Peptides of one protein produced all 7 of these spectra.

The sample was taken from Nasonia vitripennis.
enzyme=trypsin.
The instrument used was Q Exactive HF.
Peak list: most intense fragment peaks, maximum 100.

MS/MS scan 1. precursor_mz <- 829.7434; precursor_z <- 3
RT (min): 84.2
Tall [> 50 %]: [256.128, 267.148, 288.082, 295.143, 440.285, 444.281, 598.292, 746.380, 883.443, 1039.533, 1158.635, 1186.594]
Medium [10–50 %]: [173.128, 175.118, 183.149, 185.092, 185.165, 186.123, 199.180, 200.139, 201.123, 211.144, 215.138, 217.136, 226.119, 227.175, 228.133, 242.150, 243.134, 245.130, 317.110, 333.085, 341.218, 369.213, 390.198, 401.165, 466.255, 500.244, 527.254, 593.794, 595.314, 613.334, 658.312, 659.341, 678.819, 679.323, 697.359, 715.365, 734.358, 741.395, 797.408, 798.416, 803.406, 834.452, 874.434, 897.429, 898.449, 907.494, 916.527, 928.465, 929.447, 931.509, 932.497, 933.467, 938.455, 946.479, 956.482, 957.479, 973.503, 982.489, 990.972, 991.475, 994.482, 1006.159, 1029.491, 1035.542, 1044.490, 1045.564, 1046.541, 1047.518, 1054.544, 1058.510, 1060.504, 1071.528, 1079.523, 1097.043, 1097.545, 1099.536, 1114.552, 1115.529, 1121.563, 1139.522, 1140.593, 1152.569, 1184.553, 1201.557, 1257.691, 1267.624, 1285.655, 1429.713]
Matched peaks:
185.09 → b2
186.12 → y2-H2O
228.13 → a3
256.13 → b3
341.22 → a4
369.21 → b4
390.20 → y4
500.24 → b5
527.25 → y5
593.79 → y11++
598.29 → y6
613.33 → b6
697.36 → y7
715.37 → y14++
741.40 → b7
798.42 → b8
883.44 → y8
929.45 → b9
994.48 → y19++
1039.53 → y10
1058.51 → b10
1115.53 → b11
1184.55 → b12-H2O
1186.59 → y11
1285.66 → y12
1429.71 → y14
What it could be:
  SPAIMLQGMEGSVFGVWVAHGEGK (prob. 0.99)

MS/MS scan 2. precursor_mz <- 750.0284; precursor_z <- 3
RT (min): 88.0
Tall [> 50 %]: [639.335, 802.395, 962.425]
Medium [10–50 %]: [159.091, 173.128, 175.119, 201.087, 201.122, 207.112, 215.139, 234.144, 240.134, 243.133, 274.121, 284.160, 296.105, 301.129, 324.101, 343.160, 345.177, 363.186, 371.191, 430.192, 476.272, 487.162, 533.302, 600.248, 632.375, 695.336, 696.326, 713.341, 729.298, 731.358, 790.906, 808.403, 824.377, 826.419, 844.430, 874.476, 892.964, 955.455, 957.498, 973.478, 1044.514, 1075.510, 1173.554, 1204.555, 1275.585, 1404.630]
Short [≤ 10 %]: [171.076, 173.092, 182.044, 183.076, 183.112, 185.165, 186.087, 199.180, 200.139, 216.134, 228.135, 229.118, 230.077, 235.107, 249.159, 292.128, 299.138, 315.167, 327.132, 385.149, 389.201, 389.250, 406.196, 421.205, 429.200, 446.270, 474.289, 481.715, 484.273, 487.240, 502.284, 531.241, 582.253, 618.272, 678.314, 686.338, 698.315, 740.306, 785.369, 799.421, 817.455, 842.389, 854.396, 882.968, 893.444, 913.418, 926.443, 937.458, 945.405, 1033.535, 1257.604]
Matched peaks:
173.09 → y3-H2O++
173.13 → a2
183.08 → int(EA-H2O)
183.11 → b2-H2O
200.14 → int(IN-CO)
201.09 → int(EA)
201.12 → b2
215.14 → int(IE-CO)
216.13 → y2-H2O
228.14 → int(IN)
229.12 → int(DI)
230.08 → int(ND)
234.14 → y2
243.13 → int(IE)
274.12 → int(LC[Carbamidomethyl])
284.16 → b3-H2O
296.11 → int(C[Carbamidomethyl]Y-CO)
299.14 → int(YY-CO)
315.17 → int(SIN)
324.10 → int(C[Carbamidomethyl]Y)
327.13 → int(YY)
343.16 → int(IND)
345.18 → y3-H2O
363.19 → y3
371.19 → b4-H2O
389.20 → b4
406.20 → int(YIE)
430.19 → int(SIND)
474.29 → a5
476.27 → y4
481.72 → y7++
484.27 → b5-H2O
487.16 → int(C[Carbamidomethyl]YY)
502.28 → b5
600.25 → int(LC[Carbamidomethyl]YY)
639.34 → y5
713.34 → b7-H2O
731.36 → b7
785.37 → y6-NH3
802.40 → y6
826.42 → b8-H2O
844.43 → b8
945.41 → y7-NH3
962.43 → y7
973.48 → b9
1044.51 → b10
1075.51 → y8
1173.55 → b11
1204.56 → y9
1275.59 → y10
1404.63 → y11
What it could be:
  ISTSINDIEAELC[Carbamidomethyl]YYIESK (prob. 0.99)

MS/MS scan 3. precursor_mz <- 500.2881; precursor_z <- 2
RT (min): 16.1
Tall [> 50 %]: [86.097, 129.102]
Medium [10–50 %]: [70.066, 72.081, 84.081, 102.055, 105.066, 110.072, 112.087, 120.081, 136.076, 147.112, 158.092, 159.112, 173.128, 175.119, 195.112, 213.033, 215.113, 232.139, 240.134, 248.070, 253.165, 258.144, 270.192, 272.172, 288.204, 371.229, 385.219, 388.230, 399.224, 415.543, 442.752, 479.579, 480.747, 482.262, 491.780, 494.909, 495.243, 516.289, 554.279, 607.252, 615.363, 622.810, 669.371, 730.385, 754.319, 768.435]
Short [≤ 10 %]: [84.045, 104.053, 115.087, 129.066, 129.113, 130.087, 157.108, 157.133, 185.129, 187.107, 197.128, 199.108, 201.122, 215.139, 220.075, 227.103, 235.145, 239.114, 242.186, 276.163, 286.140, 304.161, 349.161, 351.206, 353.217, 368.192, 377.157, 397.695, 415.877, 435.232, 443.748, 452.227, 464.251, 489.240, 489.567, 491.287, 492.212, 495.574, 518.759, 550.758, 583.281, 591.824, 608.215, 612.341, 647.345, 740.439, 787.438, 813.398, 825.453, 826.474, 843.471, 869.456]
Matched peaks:
72.08 → immonium V
84.05 → immonium Q-NH3
86.10 → immonium L/I
112.09 → immonium R-NH3
129.11 → immonium R
157.11 → y1-H2O
158.09 → y1-NH3
175.12 → y1
215.11 → y2-NH3
232.14 → y2
253.17 → b2-NH3
270.19 → b2
368.19 → b3-NH3
385.22 → b3
388.23 → y4
435.23 → y8-NH3++
443.75 → y8++
491.29 → precursor-H2O++
491.78 → precursor-NH3++
516.29 → y5
612.34 → b5
615.36 → y6
669.37 → b6
730.39 → y7
740.44 → a7
768.44 → b7
825.45 → b8
869.46 → y8-NH3
What it could be:
  LRDVQGVGR (prob. 0.99)

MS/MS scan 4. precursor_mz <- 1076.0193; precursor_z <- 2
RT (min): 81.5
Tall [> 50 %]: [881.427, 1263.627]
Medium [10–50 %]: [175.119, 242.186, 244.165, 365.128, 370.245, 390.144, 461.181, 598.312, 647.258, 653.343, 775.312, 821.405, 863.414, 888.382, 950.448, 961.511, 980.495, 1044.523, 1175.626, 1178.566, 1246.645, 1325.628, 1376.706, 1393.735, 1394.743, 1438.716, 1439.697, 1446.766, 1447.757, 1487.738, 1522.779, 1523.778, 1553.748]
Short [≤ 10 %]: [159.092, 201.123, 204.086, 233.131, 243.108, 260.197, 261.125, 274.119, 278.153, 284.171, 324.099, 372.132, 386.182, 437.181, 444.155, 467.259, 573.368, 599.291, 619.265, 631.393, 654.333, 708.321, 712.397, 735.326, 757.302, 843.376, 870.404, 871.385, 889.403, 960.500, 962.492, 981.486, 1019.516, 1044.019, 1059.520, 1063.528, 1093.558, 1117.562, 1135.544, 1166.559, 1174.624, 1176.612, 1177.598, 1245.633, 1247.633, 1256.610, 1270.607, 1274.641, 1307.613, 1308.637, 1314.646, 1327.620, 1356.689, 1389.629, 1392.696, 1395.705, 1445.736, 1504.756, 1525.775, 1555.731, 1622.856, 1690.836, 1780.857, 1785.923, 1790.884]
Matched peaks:
159.09 → immonium W
284.17 → y2
372.13 → b3-H2O
386.18 → int(QAW)
390.14 → b3
444.16 → b4-NH3
461.18 → b4
598.31 → y4
619.27 → a5
647.26 → b5
757.30 → b6-H2O
775.31 → b6
863.41 → y7-H2O
870.40 → b7-H2O
871.39 → b7-NH3
881.43 → y7
962.49 → y8-H2O
980.50 → y8
1166.56 → y9
1245.63 → y10-H2O
1246.65 → y10-H2O isotope
1263.63 → y10
1270.61 → b10
1376.71 → y11
1438.72 → b12
1487.74 → y12-NH3
1504.76 → y12
1690.84 → y13
What it could be:
  C[Carbamidomethyl]TQAWQLPWVPADWQHK (prob. 0.99)

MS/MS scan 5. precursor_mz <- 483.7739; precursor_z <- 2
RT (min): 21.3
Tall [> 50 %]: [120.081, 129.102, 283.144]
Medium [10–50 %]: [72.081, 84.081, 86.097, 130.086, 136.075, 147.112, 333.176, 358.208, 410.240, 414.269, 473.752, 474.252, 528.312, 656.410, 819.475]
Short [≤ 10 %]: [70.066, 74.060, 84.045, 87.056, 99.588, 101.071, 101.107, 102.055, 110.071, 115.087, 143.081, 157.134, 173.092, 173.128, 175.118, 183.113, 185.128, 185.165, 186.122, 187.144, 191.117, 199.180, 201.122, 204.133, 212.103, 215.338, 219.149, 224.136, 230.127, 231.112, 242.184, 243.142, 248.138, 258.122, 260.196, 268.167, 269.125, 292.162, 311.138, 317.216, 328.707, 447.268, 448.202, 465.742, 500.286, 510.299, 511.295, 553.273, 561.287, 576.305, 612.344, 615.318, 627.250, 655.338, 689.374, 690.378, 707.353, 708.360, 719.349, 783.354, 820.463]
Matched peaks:
70.07 → immonium P
84.08 → immonium K-NH3
86.10 → immonium L/I
87.06 → immonium N
101.11 → immonium K
120.08 → immonium F
129.10 → y1-H2O
130.09 → y1-NH3
136.08 → immonium Y
147.11 → y1
212.10 → int(NP)
242.18 → y2-H2O
260.20 → y2
268.17 → int(PGL)
269.13 → int(NPG)
283.14 → a2
311.14 → b2
317.22 → y3
328.71 → y6++
410.24 → y7++
414.27 → y4
511.30 → y5-NH3
528.31 → y5
553.27 → b4
656.41 → y6
707.35 → b6
819.48 → y7
What it could be:
  FYKNPGLK (prob. 0.99)

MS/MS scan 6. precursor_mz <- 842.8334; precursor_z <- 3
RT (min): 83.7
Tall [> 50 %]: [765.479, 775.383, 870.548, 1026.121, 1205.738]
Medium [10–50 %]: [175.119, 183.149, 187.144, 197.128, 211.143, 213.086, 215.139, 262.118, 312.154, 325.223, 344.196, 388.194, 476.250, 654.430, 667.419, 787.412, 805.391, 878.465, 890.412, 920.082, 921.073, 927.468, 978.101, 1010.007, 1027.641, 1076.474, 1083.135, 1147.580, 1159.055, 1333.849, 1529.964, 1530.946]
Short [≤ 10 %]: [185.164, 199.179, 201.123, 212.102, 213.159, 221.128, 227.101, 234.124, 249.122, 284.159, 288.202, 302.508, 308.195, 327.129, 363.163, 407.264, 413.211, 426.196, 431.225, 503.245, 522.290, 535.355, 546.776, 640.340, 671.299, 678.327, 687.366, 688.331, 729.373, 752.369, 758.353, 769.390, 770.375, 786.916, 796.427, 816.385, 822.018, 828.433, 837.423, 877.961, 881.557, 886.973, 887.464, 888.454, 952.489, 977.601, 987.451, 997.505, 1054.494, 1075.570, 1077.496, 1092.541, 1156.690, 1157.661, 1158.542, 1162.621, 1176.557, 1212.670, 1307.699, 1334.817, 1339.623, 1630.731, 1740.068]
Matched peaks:
175.12 → y1
183.15 → int(PL-CO)
185.16 → int(VL-CO)
187.14 → a2
197.13 → b2-H2O
211.14 → int(PL)
212.10 → int(NP)
213.09 → int(PD)
213.16 → int(VL)
215.14 → b2
221.13 → int(TF-CO)
234.12 → int(FN-CO)
249.12 → int(TF)
262.12 → int(FN)
288.20 → y2
308.20 → int(PLP)
312.15 → int(PDV)
325.22 → int(PVK)
327.13 → int(NPD)
344.20 → b3-H2O
407.26 → int(VPLP)
426.20 → int(NPDV)
476.25 → b4
522.29 → int(PDVPL)
654.43 → y6
667.42 → y12++
671.30 → b6-NH3
688.33 → b6
765.48 → y14++
769.39 → b7-H2O
770.38 → b7-NH3
822.02 → y15++
870.55 → y16++
881.56 → y8
920.08 → y17++
977.60 → y18++
978.10 → y18++ isotope
1026.12 → y19++
1083.14 → y20++
1205.74 → y11
1529.96 → y14
What it could be:
  LTFNPDVPLPVKPNLNIPVAVLR (prob. 0.99)

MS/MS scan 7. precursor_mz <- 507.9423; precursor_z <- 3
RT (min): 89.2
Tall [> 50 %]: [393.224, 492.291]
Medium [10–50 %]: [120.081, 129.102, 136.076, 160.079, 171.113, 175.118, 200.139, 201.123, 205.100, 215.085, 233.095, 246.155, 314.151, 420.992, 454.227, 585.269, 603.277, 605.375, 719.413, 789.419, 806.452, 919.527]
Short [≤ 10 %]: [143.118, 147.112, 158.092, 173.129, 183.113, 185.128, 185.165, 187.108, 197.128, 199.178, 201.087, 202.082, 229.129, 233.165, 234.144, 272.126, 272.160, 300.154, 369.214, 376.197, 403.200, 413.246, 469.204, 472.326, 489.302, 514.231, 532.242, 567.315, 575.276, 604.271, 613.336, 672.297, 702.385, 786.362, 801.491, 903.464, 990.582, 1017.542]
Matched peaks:
120.08 → immonium F
143.12 → int(VA-CO)
158.09 → y1-NH3
171.11 → int(VA)
173.13 → int(TV-CO)
175.12 → y1
183.11 → int(TV-H2O)
185.13 → int(AL)
201.09 → int(AE)
201.12 → int(TV)
202.08 → int(SN)
205.10 → a2
215.09 → b2-H2O
229.13 → y2-NH3
233.10 → b2
246.16 → y2
272.13 → int(AEA)
272.16 → int(TVA)
300.15 → int(VAE)
314.15 → b3-H2O
376.20 → y3-NH3
393.22 → y3
403.20 → b4
492.29 → y4
514.23 → b5-H2O
532.24 → b5
585.27 → b6-H2O
603.28 → b6
605.38 → y5
702.39 → y6-NH3
719.41 → y6
789.42 → y7-NH3
806.45 → y7
919.53 → y8
What it could be:
  MTVAEALSNLVFAR (prob. 0.99)

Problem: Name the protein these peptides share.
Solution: Phosphoribosylformylglycinamidine synthase (A0A7M7QV66).

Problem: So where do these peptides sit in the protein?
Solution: FYKNPGLK (6-13), ISTSINDIEAELCYYIESK (27-45), LRDVQGVGR (325-333), MTVAEALSNLVFAR (739-752), LTFNPDVPLPVKPNLNIPVAVLR (1047-1069), SPAIMLQGMEGSVFGVWVAHGEGK (1202-1225), CTQAWQLPWVPADWQHK (1289-1305).

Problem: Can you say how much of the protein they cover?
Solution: Of the 1324 residues in the protein, the peptides cover 114, or 9%.